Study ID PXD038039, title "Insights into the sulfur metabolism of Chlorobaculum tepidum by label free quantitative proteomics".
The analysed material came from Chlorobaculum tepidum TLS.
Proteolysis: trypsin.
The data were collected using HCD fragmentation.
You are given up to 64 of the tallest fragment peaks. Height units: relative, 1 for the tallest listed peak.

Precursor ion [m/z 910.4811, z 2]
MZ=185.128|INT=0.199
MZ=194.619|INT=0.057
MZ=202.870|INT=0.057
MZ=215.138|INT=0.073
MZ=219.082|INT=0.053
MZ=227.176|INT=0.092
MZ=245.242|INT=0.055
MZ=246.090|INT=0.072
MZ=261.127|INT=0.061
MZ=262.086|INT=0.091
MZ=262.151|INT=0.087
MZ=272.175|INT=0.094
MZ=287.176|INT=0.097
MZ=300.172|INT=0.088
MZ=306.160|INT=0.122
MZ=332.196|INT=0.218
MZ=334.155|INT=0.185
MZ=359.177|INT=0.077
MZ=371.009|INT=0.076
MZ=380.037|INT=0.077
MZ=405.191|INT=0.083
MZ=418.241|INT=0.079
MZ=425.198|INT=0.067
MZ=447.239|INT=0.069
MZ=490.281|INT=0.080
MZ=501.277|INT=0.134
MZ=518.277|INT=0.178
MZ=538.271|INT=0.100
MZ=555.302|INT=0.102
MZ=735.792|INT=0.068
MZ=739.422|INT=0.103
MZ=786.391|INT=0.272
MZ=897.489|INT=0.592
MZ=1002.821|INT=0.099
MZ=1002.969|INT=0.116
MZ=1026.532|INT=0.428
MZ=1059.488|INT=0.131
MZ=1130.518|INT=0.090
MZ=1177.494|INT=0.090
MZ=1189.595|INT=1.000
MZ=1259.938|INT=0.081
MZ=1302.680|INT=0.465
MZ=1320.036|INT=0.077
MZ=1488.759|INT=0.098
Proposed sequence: LAFWLYEGTALHGVSR
Conf.: 99%
Theoretical neutral mass: 1818.9417 Da
Precursor error: +3.3 ppm
Matched intensity: 67%
Cleavages seen: 10 of 15
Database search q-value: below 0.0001
From protein: Light-independent protochlorophyllide reductase subunit B (bchB, Q9F715)
Position in protein: 3-18
Measured neutral mass: 1818.948 Da
Order not fixed by the main ion series: L1-A2, G8-T9, A10-L11, G13-V14, S15-R16
Peak annotations: {"y2+": 262.15, "y4+": 418.24, "y5+": 555.30, "y7+": 739.42, "y9+": 897.49, "y10+": 1026.53, "y11+": 1189.60, "y12+": 1302.68, "y13+": 1488.76, "b2+": 185.13, "b3+": 332.20, "b4+": 518.28, "y5-NH3+": 538.27, "a4+": 490.28, "int WL-CO": 272.18, "int WL": 300.17, "int FW-CO": 306.16, "int FW": 334.16, "int AFW": 405.19, "int FWL": 447.24}
Looks chimeric with: NM[+15.9949]ITGAAQMDGAILVVAGTDGPMPQTR [z=3] - b2+ 262.09, y4+ 501.28, y7+ 786.39, y10+ 1059.49, y11+ 1130.52, b12+ 1177.49